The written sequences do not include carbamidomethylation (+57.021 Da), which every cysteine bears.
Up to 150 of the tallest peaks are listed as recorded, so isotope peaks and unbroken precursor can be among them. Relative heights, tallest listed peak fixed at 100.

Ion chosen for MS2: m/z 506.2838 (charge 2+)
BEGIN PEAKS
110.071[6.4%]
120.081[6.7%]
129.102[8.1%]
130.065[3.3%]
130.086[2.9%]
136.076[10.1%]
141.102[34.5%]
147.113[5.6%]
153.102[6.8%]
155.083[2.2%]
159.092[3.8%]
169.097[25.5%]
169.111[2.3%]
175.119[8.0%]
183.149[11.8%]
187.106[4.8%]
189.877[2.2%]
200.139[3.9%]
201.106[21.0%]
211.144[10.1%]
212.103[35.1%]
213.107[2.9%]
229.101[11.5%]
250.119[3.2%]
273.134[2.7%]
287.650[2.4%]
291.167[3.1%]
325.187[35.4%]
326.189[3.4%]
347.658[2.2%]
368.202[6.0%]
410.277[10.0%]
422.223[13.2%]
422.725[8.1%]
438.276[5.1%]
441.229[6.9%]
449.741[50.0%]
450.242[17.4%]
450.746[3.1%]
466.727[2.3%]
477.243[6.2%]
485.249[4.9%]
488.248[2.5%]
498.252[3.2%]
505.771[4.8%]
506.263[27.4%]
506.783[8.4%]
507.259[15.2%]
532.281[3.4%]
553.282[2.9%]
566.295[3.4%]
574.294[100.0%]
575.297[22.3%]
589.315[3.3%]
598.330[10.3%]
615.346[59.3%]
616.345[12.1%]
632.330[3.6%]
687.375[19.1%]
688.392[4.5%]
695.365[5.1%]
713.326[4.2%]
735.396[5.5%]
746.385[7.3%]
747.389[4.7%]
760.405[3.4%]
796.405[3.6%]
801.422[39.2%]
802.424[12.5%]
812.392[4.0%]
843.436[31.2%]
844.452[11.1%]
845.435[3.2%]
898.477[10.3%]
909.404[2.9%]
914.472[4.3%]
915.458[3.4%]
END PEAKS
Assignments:
  175.119 y1
  183.149 a2
  211.144 b2
  212.103 int. PN
  213.107 int. PN M+1
  287.650 y5(2+)
  325.187 b3
  326.189 b3 M+1
  410.277 a4
  438.276 b4
  441.229 y8-17(2+)
  449.741 y8(2+)
  450.242 y8(2+) M+1
  450.746 y8(2+) M+2
  477.243 y4
  574.294 y5
  575.297 y5 M+1
  687.375 y6
  801.422 y7
  802.424 y7 M+1
  898.477 y8
Peptide call: LPNLPSQSR, probability 99%
Elemental formula: C43H74N14O14; Calculated mass: 1010.5509 Da; Intensity explained: 47%; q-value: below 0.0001; Protein's organism: Homo sapiens; Order taken from the database: S6-S8

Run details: Species: Homo sapiens. Sample details: material: cell lysate affinity pull-down. Digestion protease: trypsin. Spectra were acquired by HCD fragmentation; the instrument was Q Exactive Plus.